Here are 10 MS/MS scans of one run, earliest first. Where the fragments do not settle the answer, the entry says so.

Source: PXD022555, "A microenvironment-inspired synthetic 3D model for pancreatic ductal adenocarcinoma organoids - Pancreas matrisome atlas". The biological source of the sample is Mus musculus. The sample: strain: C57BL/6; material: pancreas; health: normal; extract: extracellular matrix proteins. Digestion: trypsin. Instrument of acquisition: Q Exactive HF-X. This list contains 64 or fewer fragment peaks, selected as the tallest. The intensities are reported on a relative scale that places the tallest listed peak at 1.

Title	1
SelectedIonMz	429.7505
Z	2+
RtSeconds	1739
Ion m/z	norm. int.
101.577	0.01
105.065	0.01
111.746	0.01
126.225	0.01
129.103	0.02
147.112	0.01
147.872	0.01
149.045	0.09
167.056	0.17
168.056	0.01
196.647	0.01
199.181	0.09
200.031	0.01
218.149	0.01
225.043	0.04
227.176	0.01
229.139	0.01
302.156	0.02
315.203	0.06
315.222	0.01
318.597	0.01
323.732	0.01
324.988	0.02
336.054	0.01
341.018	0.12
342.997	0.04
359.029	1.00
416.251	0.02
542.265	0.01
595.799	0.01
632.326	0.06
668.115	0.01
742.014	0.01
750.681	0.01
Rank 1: IITDTPAK, probability 0.90
Calculated monoisotopic mass: 857.4858 Da; Precursor error: +0.7 ppm; Species: Mus musculus
Peak labels: y1 = 147.112 | y2 = 218.149 | y3 = 315.203 | y4 = 416.251 | y6 = 632.326 | b2 = 227.176 | y1-H2O = 129.103 | a2 = 199.181

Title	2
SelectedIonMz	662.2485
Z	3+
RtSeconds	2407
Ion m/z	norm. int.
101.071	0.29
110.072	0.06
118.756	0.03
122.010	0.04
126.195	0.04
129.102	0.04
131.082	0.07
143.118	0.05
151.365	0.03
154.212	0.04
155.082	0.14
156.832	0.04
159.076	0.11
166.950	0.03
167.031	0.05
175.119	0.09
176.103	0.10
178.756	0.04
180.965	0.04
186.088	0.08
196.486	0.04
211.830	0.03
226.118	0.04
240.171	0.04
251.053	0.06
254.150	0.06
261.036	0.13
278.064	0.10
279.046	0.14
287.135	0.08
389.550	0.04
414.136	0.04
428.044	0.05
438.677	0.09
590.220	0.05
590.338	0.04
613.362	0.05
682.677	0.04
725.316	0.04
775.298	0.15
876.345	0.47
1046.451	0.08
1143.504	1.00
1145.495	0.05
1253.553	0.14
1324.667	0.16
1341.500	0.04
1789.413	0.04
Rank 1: TGQC[Methylthio]EC[Methylthio]QPGITGQHC[Methylthio]ER, probability 0.99
Calculated monoisotopic mass: 1983.7188 Da; Precursor error: +2.5 ppm; Species: Mus musculus
Peak labels: y1 = 175.119 | y4 = 590.220 | y6 = 775.298 | y7 = 876.345 | y7^2+ = 438.677 | y9 = 1046.451 | y10 = 1143.504 | b2 = 159.076 | b3 = 287.135 | y11-H2O = 1253.553 | a2 = 131.082 | int PG = 155.082 | int GQ = 186.088 | int QP = 226.118 | int C[Methylthio]E-CO = 251.053 | int C[Methylthio]E-H2O = 261.036 | int QC[Methylthio] = 278.064 | int C[Methylthio]E = 279.046 | int C[Methylthio]EC[Methylthio] = 428.044 | immonium Q = 101.071 | immonium H = 110.072

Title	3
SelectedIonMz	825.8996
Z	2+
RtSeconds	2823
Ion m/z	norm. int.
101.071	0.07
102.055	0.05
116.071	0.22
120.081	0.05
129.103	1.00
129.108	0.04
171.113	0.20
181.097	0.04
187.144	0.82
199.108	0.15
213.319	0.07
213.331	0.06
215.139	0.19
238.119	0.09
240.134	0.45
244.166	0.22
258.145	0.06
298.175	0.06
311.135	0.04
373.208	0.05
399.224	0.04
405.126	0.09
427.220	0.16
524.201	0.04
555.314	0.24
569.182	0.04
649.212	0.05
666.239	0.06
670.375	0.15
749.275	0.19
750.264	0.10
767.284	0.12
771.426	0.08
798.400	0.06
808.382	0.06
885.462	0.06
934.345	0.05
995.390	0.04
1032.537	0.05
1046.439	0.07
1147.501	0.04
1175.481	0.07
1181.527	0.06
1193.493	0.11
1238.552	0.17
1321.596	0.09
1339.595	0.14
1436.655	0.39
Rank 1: TLPTGC[Methylthio]FNTPSIEKP, probability 0.99
Calculated monoisotopic mass: 1649.7793 Da; Precursor error: +3.2 ppm; Species: Mus musculus
Peak labels: y1 = 116.071 | y2 = 244.166 | y3 = 373.208 | y6 = 670.375 | y7 = 771.426 | y8 = 885.462 | y9 = 1032.537 | y10 = 1181.527 | y11 = 1238.552 | y12 = 1339.595 | y13 = 1436.655 | b2 = 215.139 | y5-H2O = 555.314 | y12-H2O = 1321.596 | b11-H2O = 1147.501 | a2 = 187.144 | int PT-CO = 171.113 | int PT-H2O = 181.097 | int PT = 199.108 | int EK-H2O = 240.134 | int EK = 258.145 | int PSI = 298.175 | int TPSI = 399.224 | int PTGC[Methylthio] = 405.126 | int PSIE = 427.220 | int PTGC[Methylthio]FN = 666.239 | immonium E = 102.055 | immonium F = 120.081

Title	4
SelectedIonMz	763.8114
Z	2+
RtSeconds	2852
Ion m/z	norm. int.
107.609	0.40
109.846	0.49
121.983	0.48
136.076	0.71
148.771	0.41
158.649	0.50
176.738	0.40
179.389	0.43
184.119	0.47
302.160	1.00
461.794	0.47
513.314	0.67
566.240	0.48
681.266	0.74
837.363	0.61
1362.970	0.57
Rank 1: C[Methylthio]PDNTLGVDC[Methylthio]IER, probability 0.90
Calculated monoisotopic mass: 1525.6033 Da; Precursor error: +3.2 ppm; Species: Mus musculus
Peak labels: y4 = 566.240 | y5 = 681.266 | y7 = 837.363

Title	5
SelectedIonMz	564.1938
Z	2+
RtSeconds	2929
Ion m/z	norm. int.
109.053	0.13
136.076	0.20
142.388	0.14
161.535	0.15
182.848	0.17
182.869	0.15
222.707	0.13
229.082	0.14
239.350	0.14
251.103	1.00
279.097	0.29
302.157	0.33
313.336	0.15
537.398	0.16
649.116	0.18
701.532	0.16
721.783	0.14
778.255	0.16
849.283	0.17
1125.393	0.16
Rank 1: DYATGFC[Methylthio]C[Methylthio]R, probability 0.90
Calculated monoisotopic mass: 1126.3704 Da; Precursor error: +2.3 ppm; Species: Mus musculus
Peak labels: y6 = 778.255 | y7 = 849.283 | b2 = 279.097 | a2 = 251.103 | immonium Y = 136.076

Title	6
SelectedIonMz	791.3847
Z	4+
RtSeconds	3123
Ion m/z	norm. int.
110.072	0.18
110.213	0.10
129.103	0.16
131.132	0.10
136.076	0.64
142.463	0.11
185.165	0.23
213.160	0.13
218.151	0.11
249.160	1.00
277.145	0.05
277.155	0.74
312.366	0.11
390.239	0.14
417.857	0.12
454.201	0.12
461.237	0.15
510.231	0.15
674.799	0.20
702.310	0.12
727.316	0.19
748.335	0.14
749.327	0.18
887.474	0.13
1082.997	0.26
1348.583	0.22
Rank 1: YLIVVTDGHPLEGYKEPC[Methylthio]GGLEDAVNEAK, probability 0.60; alternatively something else, probability 0.40
Peak labels: y2 = 218.151 | y4 = 461.237 | y13 = 1348.583 | y13^2+ = 674.799 | y20^2+ = 1082.997 | b2 = 277.155 | b3 = 390.239 | y1-H2O = 129.103 | a2 = 249.160 | int IV-CO = 185.165 | int IV = 213.160 | immonium H = 110.072 | immonium Y = 136.076

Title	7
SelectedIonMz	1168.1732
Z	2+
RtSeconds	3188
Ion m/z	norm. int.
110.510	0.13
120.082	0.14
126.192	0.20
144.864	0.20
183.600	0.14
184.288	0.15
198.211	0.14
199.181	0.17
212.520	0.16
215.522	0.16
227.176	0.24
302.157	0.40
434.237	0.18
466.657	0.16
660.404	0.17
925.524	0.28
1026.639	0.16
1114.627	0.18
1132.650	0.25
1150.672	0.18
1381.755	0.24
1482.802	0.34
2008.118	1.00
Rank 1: LLTPITTLTSQQIHQILASTR, probability 0.90
Calculated monoisotopic mass: 2334.3271 Da; Precursor error: +2.0 ppm; Species: Mus musculus
Peak labels: y4 = 434.237 | y6 = 660.404 | y8 = 925.524 | y12 = 1381.755 | y13 = 1482.802 | y18 = 2008.118 | b2 = 227.176 | a2 = 199.181

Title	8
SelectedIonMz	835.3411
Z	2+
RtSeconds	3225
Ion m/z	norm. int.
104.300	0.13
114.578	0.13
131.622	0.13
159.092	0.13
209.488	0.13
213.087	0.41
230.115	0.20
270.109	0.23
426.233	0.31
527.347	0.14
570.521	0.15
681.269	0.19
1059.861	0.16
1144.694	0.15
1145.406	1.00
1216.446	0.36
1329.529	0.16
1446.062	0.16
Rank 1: AGPDLASC[Methylthio]LDIDEC[Methylthio]R, probability 0.90
Calculated monoisotopic mass: 1668.6616 Da; Precursor error: +3.6 ppm; Species: Mus musculus
Peak labels: y5 = 681.269 | y9 = 1145.406 | y10 = 1216.446 | y11 = 1329.529 | int PD = 213.087 | int GPD = 270.109

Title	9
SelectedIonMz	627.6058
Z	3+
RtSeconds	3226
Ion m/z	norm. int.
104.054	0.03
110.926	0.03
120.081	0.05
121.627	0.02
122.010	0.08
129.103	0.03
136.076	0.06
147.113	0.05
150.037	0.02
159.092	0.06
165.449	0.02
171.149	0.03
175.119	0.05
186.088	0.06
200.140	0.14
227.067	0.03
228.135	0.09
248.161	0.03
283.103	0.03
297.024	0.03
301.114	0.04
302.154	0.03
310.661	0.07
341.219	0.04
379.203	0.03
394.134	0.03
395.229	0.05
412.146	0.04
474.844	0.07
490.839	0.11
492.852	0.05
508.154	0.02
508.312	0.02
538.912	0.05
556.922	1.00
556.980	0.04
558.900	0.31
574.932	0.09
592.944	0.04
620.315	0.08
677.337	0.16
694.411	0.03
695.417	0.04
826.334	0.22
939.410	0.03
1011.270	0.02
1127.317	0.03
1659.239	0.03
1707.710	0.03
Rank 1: NLIGTYMC[Methylthio]IC[Methylthio]GPGYQR, probability 0.90
Calculated monoisotopic mass: 1879.7912 Da; Precursor error: +2.3 ppm; Species: Mus musculus
Peak labels: y1 = 175.119 | y5 = 620.315 | y5^2+ = 310.661 | y6 = 677.337 | y7 = 826.334 | y8 = 939.410 | b2 = 228.135 | b3 = 341.219 | a2 = 200.140 | immonium M = 104.054 | immonium Y = 136.076

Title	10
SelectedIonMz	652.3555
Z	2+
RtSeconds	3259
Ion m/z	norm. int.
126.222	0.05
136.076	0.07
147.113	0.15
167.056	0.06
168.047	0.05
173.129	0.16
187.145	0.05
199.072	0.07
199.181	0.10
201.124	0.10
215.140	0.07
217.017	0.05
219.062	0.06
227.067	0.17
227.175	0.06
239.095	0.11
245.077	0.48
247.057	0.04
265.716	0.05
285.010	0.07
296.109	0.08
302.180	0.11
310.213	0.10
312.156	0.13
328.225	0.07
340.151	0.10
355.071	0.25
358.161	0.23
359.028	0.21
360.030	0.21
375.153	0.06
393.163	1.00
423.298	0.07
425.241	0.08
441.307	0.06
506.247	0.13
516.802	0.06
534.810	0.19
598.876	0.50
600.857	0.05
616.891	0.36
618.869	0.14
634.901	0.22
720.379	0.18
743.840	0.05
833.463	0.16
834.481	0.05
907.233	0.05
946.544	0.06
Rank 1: EDILLTLLPC[Methylthio]K, probability 0.99
Calculated monoisotopic mass: 1302.6927 Da; Precursor error: +2.8 ppm; Species: Mus musculus
Peak labels: y1 = 147.113 | y2 = 296.109 | y3 = 393.163 | y4 = 506.247 | y6 = 720.379 | y7 = 833.463 | y8 = 946.544 | b2 = 245.077 | b3 = 358.161 | y3-H2O = 375.153 | b2-H2O = 227.067 | b3-H2O = 340.151 | int LLT-H2O = 310.213 | int LLT = 328.225 | int ILLT = 441.307